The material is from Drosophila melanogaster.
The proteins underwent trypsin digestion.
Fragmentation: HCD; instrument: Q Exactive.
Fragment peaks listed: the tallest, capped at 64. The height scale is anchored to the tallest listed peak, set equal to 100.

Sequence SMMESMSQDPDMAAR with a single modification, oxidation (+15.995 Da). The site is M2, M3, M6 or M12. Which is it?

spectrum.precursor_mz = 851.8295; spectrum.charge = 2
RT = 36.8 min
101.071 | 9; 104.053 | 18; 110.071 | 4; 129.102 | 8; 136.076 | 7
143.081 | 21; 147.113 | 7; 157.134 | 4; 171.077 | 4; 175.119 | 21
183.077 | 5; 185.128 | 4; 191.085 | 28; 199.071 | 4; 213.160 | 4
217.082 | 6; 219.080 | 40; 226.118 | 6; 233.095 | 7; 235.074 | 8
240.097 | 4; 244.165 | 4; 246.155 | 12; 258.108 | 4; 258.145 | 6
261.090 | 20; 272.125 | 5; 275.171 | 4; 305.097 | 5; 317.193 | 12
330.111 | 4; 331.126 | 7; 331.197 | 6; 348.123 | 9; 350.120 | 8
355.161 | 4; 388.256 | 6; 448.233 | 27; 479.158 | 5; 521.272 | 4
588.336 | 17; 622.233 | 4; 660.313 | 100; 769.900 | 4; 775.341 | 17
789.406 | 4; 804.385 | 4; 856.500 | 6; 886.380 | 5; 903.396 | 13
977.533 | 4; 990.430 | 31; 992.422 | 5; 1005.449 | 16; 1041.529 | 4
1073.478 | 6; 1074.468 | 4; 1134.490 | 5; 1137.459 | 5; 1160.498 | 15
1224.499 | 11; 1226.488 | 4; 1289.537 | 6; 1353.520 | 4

Ion(s) b3 at 350.120, y10 at 1137.459 and y11 at 1224.499: match for M6, no match for M3. Looking at b2 at 219.080, b3 at 350.120 and y11 at 1224.499, the match is with M6, not with M2. The modification must be on M6, not on M12, to fit y4 at 448.233, y6 at 660.313 and y9 at 990.430. SMMESM[Oxidation]SQDPDMAAR, modified at M6.

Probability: 99%
Annotated peaks: {"101.071": "Imm-Q", "104.053": "Imm-M", "143.081": "int AA", "175.119": "y1", "191.085": "a2", "199.071": "int ES-H2O", "217.082": "int ES", "219.080": "b2", "233.095": "int ME-CO", "235.074": "int SM[Oxidation]", "246.155": "y2", "261.090": "int ME", "317.193": "y3", "330.111": "int MES-H2O", "331.126": "int SQD", "348.123": "int MES", "350.120": "b3", "448.233": "y4", "479.158": "b4", "660.313": "y6", "775.341": "y7", "903.396": "y8", "990.430": "y9", "1137.459": "y10", "1160.498": "y11-CH4SO", "1224.499": "y11", "1289.537": "y12-CH4SO"}